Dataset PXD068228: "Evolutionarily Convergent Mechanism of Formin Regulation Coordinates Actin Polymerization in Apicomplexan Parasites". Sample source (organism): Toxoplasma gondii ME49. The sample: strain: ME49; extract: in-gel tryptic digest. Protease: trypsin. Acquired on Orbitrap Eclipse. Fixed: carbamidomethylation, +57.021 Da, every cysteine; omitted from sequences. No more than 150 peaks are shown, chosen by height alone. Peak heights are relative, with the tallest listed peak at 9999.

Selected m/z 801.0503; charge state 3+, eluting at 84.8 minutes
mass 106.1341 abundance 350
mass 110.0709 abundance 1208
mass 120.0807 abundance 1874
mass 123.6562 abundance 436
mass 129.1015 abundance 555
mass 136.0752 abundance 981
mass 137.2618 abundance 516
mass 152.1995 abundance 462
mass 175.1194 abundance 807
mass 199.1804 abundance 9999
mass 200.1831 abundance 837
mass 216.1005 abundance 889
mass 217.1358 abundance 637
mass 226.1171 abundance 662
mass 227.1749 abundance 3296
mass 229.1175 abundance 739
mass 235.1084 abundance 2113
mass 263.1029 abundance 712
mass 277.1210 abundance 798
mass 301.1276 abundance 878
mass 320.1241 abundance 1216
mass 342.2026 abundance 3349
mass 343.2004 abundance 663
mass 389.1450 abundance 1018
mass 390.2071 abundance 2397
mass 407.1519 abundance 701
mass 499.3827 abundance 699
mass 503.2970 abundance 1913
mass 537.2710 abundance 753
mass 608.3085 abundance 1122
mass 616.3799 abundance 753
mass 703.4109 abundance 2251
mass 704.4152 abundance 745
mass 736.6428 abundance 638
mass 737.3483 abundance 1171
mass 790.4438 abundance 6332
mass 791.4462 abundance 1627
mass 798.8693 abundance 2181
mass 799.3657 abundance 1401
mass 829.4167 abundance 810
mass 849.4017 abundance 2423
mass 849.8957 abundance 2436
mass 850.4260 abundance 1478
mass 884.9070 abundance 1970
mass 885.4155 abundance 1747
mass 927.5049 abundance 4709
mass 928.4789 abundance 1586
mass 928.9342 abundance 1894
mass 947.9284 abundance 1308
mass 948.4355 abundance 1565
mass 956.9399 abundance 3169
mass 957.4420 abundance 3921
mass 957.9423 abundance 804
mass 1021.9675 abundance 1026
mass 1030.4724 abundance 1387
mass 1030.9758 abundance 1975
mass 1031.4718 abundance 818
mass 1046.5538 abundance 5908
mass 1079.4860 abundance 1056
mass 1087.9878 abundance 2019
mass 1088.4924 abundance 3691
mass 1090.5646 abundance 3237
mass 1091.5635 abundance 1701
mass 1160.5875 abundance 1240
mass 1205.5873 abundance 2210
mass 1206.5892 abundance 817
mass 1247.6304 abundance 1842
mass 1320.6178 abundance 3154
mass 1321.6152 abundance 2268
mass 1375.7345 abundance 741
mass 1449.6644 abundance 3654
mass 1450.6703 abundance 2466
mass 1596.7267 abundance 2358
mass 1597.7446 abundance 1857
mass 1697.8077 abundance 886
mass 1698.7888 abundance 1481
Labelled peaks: 175.1194 y1 | 390.2071 y3 | 503.2970 y4 | 616.3799 y5 | 703.4109 y6 | 790.4438 y7 | 927.5049 y8 | 1090.5646 y9 | 1205.5873 y10 | 1320.6178 y11 | 1449.6644 y12 | 1596.7267 y13 | 798.8693 y13^2 | 849.4017 y14^2 | 884.9070 y15^2 | 956.9399 y17^2 | 1030.4724 y18^2 | 1087.9878 y19^2 | 227.1749 b2 | 342.2026 b3 | 343.2004 y6-H2O^2 | 537.2710 y9-NH3^2 | 947.9284 y17-H2O^2 | 1021.9675 y18-NH3^2 | 1079.4860 y19-NH3^2 | 199.1804 a2 | 216.1005 int NT | 229.1175 int ID | 235.1084 int DF-CO | 263.1029 int DF | 277.1210 int FE | 301.1276 int YH | 320.1241 int DFG | 110.0709 imm(H) | 120.0807 imm(F) | 136.0752 imm(Y) | 200.1831 a2 M+1 | 704.4152 y6 M+1 | 791.4462 y7 M+1 | 799.3657 y13^2 M+1 | 849.8957 y14^2 M+1 | 885.4155 y15^2 M+1 | 948.4355 y17-H2O^2 M+1 | 957.4420 y17^2 M+1 | 957.9423 y17^2 M+2 | 1030.9758 y18^2 M+1 | 1031.4718 y18^2 M+2 | 1088.4924 y19^2 M+1 | 1091.5635 y9 M+1 | 1206.5892 y10 M+1 | 1321.6152 y11 M+1 | 1450.6703 y12 M+1
Sequence: IIDFGSATFEDDYHSSLINTR
Probability correct: 99%
Mods: none | Molecular formula: C106H157N27O37 | Matched intensity: 79% | Protein: Cell-cycle-associated protein kinase CLK, putative (TGME49_224480, S8F0F6) | Precursor neutral mass: 2400.129 Da | Stretches of unproven order: G5-S6, N19-T20